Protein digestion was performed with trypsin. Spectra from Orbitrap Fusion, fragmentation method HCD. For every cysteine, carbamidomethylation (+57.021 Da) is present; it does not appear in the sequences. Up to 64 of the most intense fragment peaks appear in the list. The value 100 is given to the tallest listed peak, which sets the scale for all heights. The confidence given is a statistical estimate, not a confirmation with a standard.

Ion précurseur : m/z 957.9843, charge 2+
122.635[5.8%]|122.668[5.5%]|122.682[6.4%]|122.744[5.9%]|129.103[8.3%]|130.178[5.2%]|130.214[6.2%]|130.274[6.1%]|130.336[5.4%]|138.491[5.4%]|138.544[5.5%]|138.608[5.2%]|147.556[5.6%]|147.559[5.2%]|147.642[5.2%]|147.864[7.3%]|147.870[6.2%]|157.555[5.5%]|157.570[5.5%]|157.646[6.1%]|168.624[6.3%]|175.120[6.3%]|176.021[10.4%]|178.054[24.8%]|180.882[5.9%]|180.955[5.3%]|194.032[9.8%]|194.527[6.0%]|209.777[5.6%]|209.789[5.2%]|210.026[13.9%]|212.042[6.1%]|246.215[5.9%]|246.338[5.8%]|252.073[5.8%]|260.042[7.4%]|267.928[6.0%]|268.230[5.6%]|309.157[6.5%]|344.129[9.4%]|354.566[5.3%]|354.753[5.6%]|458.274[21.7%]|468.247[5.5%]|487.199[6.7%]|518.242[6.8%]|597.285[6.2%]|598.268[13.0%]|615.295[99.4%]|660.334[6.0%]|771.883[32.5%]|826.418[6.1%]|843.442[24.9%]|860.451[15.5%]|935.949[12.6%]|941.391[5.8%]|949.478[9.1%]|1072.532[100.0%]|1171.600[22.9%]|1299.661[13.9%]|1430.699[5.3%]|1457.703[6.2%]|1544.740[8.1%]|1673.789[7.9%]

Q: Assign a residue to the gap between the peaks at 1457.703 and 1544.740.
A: Between the peaks lies a gap of 87.037, matching serine (S), for which the residue mass is 87.032.

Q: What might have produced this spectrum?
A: KIENMQVPDSISDSPVR
Reliability: very strong
Not ruled out: n/a

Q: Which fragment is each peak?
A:
y1	175.120
y4	458.274
b4-NH3	468.247
y6	660.334
b7-NH3	826.418
b7	843.442
y8	860.451
precursor-NH3++	949.478
y10	1072.532
y11	1171.600
y12	1299.661
y13	1430.699
b13	1457.703
b14	1544.740
y15	1673.789

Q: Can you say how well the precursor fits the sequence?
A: Compared with the calculated m/z (957.9831), the error amounts to +1.2 ppm.

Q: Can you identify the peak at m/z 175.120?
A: The signal at m/z 175.120 is annotated y1: the last residue (R), charge 1+.

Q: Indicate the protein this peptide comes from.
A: Large ribosomal subunit protein uL4 (rplD, Q1Q137, Kuenenia stuttgartiensis), residues 12 to 28.